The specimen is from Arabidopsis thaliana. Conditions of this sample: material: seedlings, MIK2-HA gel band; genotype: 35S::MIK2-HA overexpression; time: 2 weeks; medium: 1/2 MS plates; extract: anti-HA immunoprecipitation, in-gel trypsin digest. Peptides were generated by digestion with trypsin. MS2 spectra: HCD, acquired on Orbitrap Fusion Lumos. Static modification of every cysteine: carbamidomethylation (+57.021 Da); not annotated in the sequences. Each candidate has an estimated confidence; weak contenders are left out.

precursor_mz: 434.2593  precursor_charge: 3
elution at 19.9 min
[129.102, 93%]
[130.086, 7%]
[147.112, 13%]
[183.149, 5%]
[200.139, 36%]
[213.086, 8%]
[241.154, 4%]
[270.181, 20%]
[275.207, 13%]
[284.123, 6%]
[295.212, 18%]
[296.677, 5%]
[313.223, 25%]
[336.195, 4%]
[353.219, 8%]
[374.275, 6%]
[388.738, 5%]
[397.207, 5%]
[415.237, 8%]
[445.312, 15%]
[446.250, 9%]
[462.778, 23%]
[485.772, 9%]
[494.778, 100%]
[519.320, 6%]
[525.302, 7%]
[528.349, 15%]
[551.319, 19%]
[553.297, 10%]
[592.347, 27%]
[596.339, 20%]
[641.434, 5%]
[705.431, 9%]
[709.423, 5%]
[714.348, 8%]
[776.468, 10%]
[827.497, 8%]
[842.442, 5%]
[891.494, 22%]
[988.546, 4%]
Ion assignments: 147.11 -> y(1), 275.21 -> y(2), 374.28 -> y(3), 445.31 -> y(4), 592.35 -> y(5), 296.68 -> y(5)++, 705.43 -> y(6), 353.22 -> y(6)++, 776.47 -> y(7), 388.74 -> y(7)++, 891.49 -> y(8), 446.25 -> y(8)++, 988.55 -> y(9), 494.78 -> y(9)++, 551.32 -> y(10)++, 200.14 -> b(2), 313.22 -> b(3), 525.30 -> b(5), 596.34 -> b(6), 709.42 -> b(7), 129.10 -> y(1)-H2O, 130.09 -> y(1)-NH3, 528.35 -> y(5)-CH4SO, 641.43 -> y(6)-CH4SO, 827.50 -> y(8)-CH4SO, 462.78 -> y(9)-CH4SO++, 519.32 -> y(10)-CH4SO++, 295.21 -> b(3)-H2O, 213.09 -> internal PN[Deamidated], 284.12 -> internal PN[Deamidated]A, 397.21 -> internal LPN[Deamidated]A
Rank 1: AKLPN[Deamidated]AIM[Oxidation]AVKK
Certainty: 99%
Other contenders: none found
PTMs: deamidation on N5 and oxidation on M8; Calculated mass: 1299.7584 Da; Matched intensity: 88%; Bonds covered: 10 of 11; Measured neutral mass: 1299.756 Da